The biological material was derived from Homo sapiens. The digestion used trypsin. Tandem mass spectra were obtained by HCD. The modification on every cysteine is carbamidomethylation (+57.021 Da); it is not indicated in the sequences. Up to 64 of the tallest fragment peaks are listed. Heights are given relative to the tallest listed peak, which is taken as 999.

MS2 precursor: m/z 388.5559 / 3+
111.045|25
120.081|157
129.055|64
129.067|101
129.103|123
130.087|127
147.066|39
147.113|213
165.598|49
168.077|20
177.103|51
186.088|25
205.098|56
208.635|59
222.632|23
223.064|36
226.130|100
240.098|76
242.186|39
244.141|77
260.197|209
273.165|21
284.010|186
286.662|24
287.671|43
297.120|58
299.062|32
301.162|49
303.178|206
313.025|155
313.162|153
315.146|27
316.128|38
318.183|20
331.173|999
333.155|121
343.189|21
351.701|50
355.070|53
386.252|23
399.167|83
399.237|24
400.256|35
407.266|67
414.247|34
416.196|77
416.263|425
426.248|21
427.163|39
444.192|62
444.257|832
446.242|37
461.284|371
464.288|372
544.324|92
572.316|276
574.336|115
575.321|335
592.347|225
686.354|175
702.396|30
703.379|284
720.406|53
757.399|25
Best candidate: RSSLQQGFLK [99%]
Modifications: none
Share of listed intensity explained: 72%
Measured neutral mass: 1162.646 Da
Peak labels:
147.11  y1
260.20  y2
407.27  y3
464.29  y4
592.35  y5
720.41  y6
244.14  b2
331.17  b3
444.26  b4
222.63  b4(2+)
572.32  b5
286.66  b5(2+)
757.40  b7
129.10  y1-H2O
130.09  y1-NH3
242.19  y2-H2O
575.32  y5-NH3
703.38  y6-NH3
226.13  b2-H2O
313.16  b3-H2O
426.25  b4-H2O
303.18  a3
416.26  a4
544.32  a5
177.10  internal GF-CO
186.09  internal QG
205.10  internal GF
318.18  internal GFL
333.16  internal QGF
446.24  internal QGFL
120.08  imm. F